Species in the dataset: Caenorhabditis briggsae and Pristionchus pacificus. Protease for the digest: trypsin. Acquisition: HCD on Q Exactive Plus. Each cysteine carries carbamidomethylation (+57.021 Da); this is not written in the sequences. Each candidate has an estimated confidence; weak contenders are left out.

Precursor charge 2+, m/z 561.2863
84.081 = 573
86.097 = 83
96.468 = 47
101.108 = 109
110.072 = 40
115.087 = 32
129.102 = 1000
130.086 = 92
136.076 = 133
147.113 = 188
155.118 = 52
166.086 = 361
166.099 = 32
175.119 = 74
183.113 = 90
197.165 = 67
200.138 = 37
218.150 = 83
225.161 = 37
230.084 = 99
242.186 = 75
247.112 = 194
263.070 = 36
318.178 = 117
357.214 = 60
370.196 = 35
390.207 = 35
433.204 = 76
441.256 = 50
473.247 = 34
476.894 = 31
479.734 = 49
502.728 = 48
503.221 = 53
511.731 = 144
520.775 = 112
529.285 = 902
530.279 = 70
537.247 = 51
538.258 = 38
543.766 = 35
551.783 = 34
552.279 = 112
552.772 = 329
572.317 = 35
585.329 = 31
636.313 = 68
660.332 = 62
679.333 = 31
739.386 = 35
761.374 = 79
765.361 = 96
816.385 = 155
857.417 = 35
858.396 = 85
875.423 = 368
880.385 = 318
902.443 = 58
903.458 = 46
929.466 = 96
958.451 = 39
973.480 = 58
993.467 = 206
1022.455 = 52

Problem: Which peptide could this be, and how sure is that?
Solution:
* KLDEVM[Oxidation]QSR (99%)

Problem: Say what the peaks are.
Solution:
- 529.29: p-64^2+
- 84.08: imm. K-17
- 552.77: p-17^2+
- 880.39: y7
- 993.47: y8
- 816.39: y7-64
- 552.28: p-18^2+
- 101.11: a1
- 929.47: y8-64
- 765.36: y6
- 86.10: imm. L/I
- 242.19: b2
- 175.12: y1
- 636.31: y5
- 357.21: b3
- 537.25: y4
- 225.16: b2-17
- 572.32: y5-64
- 390.21: y3
- 473.25: y4-64
- 585.33: b5
Likely co-fragmented peptide: VM[Oxidation]NTNIDGNK (2+, m/z 561.27): y1 147.11, b2 247.11, y3 318.18, y4 433.20, y6 660.33, y8 875.42, y9 1022.46